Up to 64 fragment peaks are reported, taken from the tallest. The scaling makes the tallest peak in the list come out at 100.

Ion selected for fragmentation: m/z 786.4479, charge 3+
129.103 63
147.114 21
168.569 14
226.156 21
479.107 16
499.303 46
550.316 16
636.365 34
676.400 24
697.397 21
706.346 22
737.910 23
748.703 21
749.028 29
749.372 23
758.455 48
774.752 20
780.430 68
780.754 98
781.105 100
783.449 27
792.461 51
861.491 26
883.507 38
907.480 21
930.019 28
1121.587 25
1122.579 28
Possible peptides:
* QRVLEAVSPKKDVDGVHPINR - 90%
Modified residues: none
Monoisotopic mass: 2356.2975 Da
Error: +10.3 ppm
Bond coverage: 8 of 20
Source protein: Bifunctional protein FolD (folD, A0A1M6I5N1)
Location: 107-127
Residues whose order the peaks leave open: Q1-A6, V7-S8, P9-K11, G15-V16, P18-R21
Ion assignments:
129.103 63 unknown
147.114 21 unknown
168.569 14 unknown
226.156 21 internal PK
479.107 16 unknown
499.303 46 y4
550.316 16 unknown
636.365 34 y5
676.400 24 b12(2+)
697.397 21 b6
706.346 22 unknown
737.910 23 y13(2+)
748.703 21 unknown
749.028 29 unknown
749.372 23 unknown
758.455 48 unknown
774.752 20 unknown
780.430 68 parent-H2O(3+)
780.754 98 parent-NH3(3+)
781.105 100 unknown
783.449 27 b14(2+)
792.461 51 y7
861.491 26 b16(2+)
883.507 38 b8
907.480 21 y8
930.019 28 b17(2+)
1121.587 25 y10
1122.579 28 unknown

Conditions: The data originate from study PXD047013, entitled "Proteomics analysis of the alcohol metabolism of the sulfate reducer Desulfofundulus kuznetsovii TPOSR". The sample was obtained from Desulfofundulus sp. TPOSR. Sample details: strain: TPOSR (DSM 110707); genome: GCF_011393055.1; material: cells; treatment: methanol (20 mM) as electron donor; time: mid-exponential phase. The protease here was trypsin. The mass spectrometer used was Orbitrap Exploris 480, with HCD as the fragmentation method.